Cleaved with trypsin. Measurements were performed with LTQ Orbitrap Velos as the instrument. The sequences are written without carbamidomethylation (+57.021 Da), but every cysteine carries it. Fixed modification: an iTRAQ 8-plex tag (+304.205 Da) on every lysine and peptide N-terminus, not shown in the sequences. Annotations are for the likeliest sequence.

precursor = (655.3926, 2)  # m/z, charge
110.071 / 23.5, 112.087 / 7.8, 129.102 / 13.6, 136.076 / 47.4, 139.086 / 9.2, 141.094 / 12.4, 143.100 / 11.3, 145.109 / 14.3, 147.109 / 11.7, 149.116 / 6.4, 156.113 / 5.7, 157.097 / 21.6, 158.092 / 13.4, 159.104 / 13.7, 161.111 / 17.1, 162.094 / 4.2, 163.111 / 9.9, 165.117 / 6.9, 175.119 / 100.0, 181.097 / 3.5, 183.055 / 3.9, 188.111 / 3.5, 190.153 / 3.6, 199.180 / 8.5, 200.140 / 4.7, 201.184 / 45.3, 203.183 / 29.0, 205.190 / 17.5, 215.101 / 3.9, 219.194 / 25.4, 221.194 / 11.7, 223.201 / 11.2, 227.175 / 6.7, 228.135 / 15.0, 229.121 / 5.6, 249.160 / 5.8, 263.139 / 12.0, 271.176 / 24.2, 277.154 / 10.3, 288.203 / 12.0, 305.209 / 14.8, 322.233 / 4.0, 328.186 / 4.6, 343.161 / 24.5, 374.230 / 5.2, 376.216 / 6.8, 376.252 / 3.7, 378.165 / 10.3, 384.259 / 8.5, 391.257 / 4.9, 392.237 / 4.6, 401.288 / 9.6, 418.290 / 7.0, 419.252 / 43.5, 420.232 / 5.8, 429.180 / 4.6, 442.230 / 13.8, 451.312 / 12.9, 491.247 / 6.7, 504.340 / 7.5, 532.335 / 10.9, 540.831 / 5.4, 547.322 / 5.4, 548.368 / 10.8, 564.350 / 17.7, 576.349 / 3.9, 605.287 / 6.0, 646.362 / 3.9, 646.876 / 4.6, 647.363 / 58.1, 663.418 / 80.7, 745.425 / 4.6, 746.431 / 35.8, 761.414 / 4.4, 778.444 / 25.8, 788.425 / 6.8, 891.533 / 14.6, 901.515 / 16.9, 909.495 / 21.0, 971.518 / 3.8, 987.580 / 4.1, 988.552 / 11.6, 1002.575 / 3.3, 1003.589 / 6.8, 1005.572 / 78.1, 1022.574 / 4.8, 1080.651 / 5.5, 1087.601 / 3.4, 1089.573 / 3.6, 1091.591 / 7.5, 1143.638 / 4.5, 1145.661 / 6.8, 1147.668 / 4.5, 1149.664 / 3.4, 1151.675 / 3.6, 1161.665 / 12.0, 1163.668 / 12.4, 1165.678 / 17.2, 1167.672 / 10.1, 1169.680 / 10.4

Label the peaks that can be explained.
R-NH3 immonium = 112.087 | Y immonium = 136.076 | y1-NH3 = 158.092 | y1 = 175.119 | LI-CO internal = 199.180 | DV internal = 215.101 | LI internal = 227.175 | YL-CO internal = 249.160 | VY internal = 263.139 | y2-NH3 = 271.176 | YL internal = 277.154 | y2 = 288.203 | IDV internal = 328.186 | DVY internal = 378.165 | y3-NH3 = 384.259 | a1 = 391.257 | y3 = 401.288 | b1 = 419.252 | IDVY internal = 491.247 | a2 = 504.340 | b2 = 532.335 | y4-NH3 = 547.322 | y4 = 564.350 | precursor-NH3²⁺ = 646.876 | b3 = 647.363 | y5 = 663.418 | b4 = 746.431 | y6-NH3 = 761.414 | y6 = 778.444 | y7 = 891.533 | b5 = 909.495 | b6-NH3 = 1005.572 | b6 = 1022.574

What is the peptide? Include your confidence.
NIDVYLIR [99%]